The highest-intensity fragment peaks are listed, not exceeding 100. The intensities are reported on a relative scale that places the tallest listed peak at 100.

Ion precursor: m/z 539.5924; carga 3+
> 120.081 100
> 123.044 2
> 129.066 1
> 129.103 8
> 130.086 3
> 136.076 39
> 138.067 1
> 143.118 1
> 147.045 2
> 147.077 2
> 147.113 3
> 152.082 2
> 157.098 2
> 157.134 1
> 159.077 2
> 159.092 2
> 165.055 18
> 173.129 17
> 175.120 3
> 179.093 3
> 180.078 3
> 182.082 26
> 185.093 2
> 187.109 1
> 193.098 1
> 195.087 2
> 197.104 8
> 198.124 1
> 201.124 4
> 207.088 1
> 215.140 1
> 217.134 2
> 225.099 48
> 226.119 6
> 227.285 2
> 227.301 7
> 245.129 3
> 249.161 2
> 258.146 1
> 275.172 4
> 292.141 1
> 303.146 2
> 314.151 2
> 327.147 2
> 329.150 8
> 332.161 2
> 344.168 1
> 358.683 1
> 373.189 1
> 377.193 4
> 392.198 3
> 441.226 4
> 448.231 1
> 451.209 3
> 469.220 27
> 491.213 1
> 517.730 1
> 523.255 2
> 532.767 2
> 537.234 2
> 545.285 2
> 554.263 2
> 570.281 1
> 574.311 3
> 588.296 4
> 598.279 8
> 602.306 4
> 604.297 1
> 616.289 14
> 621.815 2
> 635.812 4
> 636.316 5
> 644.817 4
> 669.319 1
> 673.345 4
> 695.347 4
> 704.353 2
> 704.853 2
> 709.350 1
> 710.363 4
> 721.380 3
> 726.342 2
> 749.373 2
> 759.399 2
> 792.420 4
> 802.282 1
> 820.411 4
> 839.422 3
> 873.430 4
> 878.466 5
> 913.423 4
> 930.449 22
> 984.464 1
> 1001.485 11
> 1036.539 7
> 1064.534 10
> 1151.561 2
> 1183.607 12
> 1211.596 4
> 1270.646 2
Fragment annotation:
182.082,y1+ +Y
329.150,y2+ +F
554.263,y4+ +PQ
710.363,y5+ +R
873.430,y6+ +Y
930.449,y7+ +G
1001.485,y8+ +A
225.099,b2+ +HS
469.220,b4+ +PF
616.289,b5+ +F
344.168,b6++ +A
644.817,b11++
537.234,y4-NH3+
913.423,y7-NH3+
984.464,y8-NH3+
207.088,b2-H2O+
451.209,b4-H2O+
598.279,b5-H2O+
669.319,b6-H2O+
726.342,b7-H2O+
523.255,b9-H2O++
635.812,b11-H2O++
709.350,b12-H2O++
197.104,a2+
441.226,a4+
588.296,a5+
129.066,int(AG)
157.098,int(SP-CO)
185.093,int(SP)
198.124,int(PQ-CO)
217.134,int(PF-CO)
226.119,int(PQ)
245.129,int(PF)
314.151,int(SPF-H2O)
332.161,int(SPF)
373.189,int(PQF)
377.193,int(GYR)
392.198,int(PFF)
448.231,int(AGYR)
545.285,int(YRPQ)
120.081,imm(F)
136.076,imm(Y)
636.316,b11-H2O++ isotope
Best match: HSPFFAGYRPQFY (prob. 0.99)
Modified residues: none | Monoisotopic mass: 1615.7572 Da | Mass error: -1.1 ppm | Explained intensity: 67% | Termini: one end was not made by the enzyme

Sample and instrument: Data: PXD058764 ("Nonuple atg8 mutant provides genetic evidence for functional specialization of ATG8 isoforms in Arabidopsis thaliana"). Sampled organism(s): Arabidopsis thaliana. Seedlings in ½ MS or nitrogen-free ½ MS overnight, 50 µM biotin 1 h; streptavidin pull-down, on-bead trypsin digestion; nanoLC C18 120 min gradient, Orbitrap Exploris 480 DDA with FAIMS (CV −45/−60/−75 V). The sample: strain: Col-0; material: seedlings, 7-day-old; extract: streptavidin pull-down of biotinylated proteins, on-bead trypsin digest. Peptides were generated by digestion with trypsin. Tandem mass spectra were obtained on Orbitrap Exploris 480 by means of HCD fragmentation.